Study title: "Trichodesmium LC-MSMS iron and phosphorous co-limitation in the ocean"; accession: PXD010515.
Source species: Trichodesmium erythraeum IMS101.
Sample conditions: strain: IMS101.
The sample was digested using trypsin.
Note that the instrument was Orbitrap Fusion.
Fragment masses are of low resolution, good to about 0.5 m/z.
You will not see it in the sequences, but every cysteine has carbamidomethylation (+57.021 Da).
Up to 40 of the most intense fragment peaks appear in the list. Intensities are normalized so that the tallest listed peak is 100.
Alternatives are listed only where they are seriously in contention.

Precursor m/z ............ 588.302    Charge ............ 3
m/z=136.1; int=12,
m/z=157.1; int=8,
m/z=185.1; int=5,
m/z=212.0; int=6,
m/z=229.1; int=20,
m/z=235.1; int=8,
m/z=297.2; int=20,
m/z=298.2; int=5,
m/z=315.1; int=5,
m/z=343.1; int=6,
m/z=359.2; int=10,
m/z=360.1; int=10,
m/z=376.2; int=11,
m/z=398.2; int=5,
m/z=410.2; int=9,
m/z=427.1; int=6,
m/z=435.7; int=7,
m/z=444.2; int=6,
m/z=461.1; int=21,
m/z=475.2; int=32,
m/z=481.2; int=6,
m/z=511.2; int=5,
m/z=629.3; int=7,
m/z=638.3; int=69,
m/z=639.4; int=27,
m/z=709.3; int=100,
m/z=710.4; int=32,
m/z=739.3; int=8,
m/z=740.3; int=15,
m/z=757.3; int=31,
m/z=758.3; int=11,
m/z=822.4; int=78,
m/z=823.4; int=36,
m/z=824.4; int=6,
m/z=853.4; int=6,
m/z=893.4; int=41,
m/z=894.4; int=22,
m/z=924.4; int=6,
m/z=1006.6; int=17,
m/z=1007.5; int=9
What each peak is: y3+ +NSR at 376.2 | y4+ +V at 475.2 | y5+ +Y at 638.3 | y6+ +A at 709.3 | y7+ +L at 822.4 | y8+ +A at 893.4 | y9+ +L at 1006.6 | b2+ +NN at 229.1 | b4+ +MT at 461.1 | b6+ +PA at 629.3 | b6++ at 315.1 | b7+ +Q at 757.3 | b8++ +L at 435.7 | y1-H2O+ at 157.1 | y3-NH3+ at 359.2 | b2-NH3+ at 212.0 | b3-NH3+ at 343.1 | b4-NH3+ at 444.2 | b7-H2O+ at 739.3 | b7-NH3+ at 740.3 | b8-NH3+ at 853.4 | b9-NH3+ at 924.4 | imm(Y) at 136.1 | y5+ isotope at 639.4 | y6+ isotope at 710.4 | b7+ isotope at 758.3 | y7+ isotope at 823.4 | y8+ isotope at 894.4 | y9+ isotope at 1007.5
Candidates, best first:
  NNMTPAQLALAYVNSR, 99%
Chemical formula: C75H123N23O24S
Matched intensity: 88%
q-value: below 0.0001
Taxon: Trichodesmium erythraeum
Precursor neutral mass: 1761.884 Da
Order not shown by the fragments: M3-T4, P5-A6, N14-R16